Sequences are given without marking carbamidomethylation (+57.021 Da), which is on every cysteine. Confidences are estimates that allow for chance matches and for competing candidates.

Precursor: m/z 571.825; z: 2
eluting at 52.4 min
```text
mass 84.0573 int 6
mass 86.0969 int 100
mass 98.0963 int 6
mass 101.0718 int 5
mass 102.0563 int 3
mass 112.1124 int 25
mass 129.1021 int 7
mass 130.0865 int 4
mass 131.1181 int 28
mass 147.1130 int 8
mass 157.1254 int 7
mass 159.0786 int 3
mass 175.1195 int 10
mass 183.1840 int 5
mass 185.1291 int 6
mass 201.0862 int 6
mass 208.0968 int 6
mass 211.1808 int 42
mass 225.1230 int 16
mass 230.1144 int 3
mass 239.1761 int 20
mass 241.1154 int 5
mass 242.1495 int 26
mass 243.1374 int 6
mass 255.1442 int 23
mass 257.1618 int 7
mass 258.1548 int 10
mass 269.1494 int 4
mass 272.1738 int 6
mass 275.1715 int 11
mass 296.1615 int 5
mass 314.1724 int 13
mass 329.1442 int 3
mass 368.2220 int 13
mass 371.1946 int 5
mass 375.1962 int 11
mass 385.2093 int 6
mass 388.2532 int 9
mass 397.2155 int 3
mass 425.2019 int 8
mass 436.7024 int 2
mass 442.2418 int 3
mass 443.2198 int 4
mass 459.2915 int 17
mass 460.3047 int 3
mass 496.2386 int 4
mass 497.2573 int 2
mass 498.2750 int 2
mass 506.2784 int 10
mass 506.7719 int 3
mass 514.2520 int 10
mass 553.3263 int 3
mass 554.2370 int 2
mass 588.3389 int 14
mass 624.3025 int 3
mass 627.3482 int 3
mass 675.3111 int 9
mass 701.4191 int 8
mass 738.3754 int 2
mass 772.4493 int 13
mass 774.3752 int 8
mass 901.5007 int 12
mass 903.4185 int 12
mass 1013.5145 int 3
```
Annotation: 147.11 -> y1 | 275.17 -> y2 | 388.25 -> y3 | 459.29 -> y4 | 588.34 -> y5 | 701.42 -> y6 | 772.45 -> y7 | 901.50 -> y8 | 242.15 -> b2 | 371.19 -> b3 | 129.10 -> y1-H2O | 130.09 -> y1-NH3 | 257.16 -> y2-H2O | 442.24 -> y8-H2O²⁺ | 506.28 -> y9-H2O²⁺ | 506.77 -> y9-NH3²⁺ | 225.12 -> b2-NH3 | 425.20 -> b4-NH3 | 738.38 -> b7-NH3 | 185.13 -> internal AL | 201.09 -> internal EA | 296.16 -> internal EAL-H2O | 314.17 -> internal EAL | 329.14 -> internal QEA | 385.21 -> internal ALEA | 86.10 -> imm L/I | 101.07 -> imm Q | 102.06 -> imm E
Possible identities:
* IQEALEALQK	0.99
Theoretical neutral mass: 1141.6343 Da; Matched intensity: 51%; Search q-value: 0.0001; From protein: Riboflavin biosynthesis protein RibBA (ribAB, A0A0H2UN41); Residues: 6-15; Species: Streptococcus pneumoniae; Precursor neutral mass: 1141.635 Da; Residues the ladder does not order: I1-Q2

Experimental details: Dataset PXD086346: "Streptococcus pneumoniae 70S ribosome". The biological source of the sample is Streptococcus pneumoniae TIGR4. Digestion enzyme: trypsin. Measured on Q Exactive HF.